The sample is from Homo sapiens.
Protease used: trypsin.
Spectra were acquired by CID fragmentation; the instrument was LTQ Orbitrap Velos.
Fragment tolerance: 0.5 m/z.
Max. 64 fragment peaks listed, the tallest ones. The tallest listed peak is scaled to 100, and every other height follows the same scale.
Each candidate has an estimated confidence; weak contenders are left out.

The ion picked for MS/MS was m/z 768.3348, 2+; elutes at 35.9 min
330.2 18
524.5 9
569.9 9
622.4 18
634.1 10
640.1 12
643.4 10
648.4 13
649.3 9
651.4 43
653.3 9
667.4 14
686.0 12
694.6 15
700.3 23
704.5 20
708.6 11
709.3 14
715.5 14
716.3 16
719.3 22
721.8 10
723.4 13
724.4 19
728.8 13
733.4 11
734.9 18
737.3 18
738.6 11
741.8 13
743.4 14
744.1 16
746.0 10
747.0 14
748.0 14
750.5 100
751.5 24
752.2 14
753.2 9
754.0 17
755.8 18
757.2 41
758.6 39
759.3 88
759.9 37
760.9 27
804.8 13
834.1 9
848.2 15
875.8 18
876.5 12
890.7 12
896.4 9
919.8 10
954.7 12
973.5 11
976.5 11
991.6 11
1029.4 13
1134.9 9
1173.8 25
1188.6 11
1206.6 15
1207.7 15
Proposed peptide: SELPTDNSETVENT - 0.90
Modified residues: none
Monoisotopic mass: 1534.6635 Da
Mass error: -5.5 ppm
Intensity explained: 18%
Cleavages seen: 5 of 13
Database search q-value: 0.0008
Protein: 52 kDa repressor of the inhibitor of the protein kinase (THAP12, O43422)
Order taken from the database: S1-L3, P4-D6, S8-E9, T10-V11, E12-T14
Fragment assignments:
b3: 330.2
b6: 643.4
b7: 757.2
precursor-H2O++: 759.3
b9: 973.5
b11: 1173.8
y11: 1206.6